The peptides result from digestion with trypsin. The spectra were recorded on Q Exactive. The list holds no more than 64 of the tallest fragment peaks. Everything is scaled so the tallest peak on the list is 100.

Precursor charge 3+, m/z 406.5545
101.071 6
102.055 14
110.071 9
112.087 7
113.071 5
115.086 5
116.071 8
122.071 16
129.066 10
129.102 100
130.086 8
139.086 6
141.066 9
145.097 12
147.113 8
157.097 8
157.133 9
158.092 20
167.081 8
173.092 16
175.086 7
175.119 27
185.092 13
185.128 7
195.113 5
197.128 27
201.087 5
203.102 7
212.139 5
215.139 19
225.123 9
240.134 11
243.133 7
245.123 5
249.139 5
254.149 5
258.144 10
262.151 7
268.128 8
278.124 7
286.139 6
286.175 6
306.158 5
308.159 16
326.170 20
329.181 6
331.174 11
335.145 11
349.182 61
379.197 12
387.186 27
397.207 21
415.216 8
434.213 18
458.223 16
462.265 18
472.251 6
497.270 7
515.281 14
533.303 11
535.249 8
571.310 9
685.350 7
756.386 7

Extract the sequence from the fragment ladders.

Since the precursor at m/z 406.5545 has charge 3+, its neutral mass is 1216.642 Da.

y series, C-terminal end first, starting from the mass of water plus a proton (19.018):
y1 175.119: +156.101 = R
y2 262.151: +87.032 = S
y3 349.182: +87.031 = S
y4 462.265: +113.083 = L/I
y5 533.303: +71.038 = A
Interval from the last y ion to the full peptide (MH+): 684.35 = an unassigned stretch

b ladder, starting at 1.007 for a proton, read from the N-terminus:
b2 258.144: +257.137 = tentatively E + K, or R + T, order unknown
b3 329.181: +71.037 = A
b4 458.223: +129.042 = E
b5 571.310: +113.087 = L/I
b6 685.350: +114.040 = N
b7 756.386: +71.036 = A

Partial sequence: {257.137}AELNALSSR. Leu and Ile weigh the same, so both are written L.

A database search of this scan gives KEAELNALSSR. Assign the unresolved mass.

The gap of 257.137 is KE, calculated 257.138.
Total: 1216.641 Da calculated, 1216.642 Da from the precursor.

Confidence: 0.99
Fragment assignments:
- 175.12: y1
- 262.15: y2
- 349.18: y3
- 462.27: y4
- 533.30: y5
- 258.14: b2
- 329.18: b3
- 458.22: b4
- 571.31: b5
- 685.35: b6
- 756.39: b7
- 158.09: y1-NH3
- 245.12: y2-NH3
- 331.17: y3-H2O
- 240.13: b2-H2O
- 102.06: Imm-E
- 112.09: Imm-R-NH3